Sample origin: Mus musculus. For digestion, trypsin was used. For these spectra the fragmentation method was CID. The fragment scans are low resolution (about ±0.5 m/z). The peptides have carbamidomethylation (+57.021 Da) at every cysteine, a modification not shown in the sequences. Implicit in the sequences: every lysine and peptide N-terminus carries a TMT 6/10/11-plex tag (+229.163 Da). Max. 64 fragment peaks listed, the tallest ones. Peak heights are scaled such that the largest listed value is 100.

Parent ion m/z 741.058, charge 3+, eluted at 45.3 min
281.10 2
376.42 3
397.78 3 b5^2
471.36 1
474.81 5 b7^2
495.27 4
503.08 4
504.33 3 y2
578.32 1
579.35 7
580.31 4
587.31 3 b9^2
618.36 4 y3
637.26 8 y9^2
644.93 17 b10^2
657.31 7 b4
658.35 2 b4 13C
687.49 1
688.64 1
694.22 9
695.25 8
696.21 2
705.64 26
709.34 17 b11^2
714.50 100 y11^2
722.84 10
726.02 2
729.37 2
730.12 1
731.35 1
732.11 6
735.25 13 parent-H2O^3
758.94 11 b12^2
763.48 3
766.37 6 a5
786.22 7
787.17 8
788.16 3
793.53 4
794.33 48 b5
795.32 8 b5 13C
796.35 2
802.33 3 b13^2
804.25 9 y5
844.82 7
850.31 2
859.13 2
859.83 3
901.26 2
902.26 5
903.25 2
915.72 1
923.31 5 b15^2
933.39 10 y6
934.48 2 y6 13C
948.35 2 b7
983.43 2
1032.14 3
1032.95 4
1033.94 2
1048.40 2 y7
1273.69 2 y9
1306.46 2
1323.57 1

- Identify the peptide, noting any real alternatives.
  {"IQGEHPGPQDEVSNQK": 0.99}

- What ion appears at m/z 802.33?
  Peak at m/z 802.33, assigned b13^2: the first 13 residues (IQGEHPGPQDEVS), charge 2+.

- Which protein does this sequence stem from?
  Gasdermin-E (Gsdme, Q9Z2D3), residues 369 to 384.

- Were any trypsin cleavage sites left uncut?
  There are none.

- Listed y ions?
  y2, y3, y5, y6, y7, y9 and y11.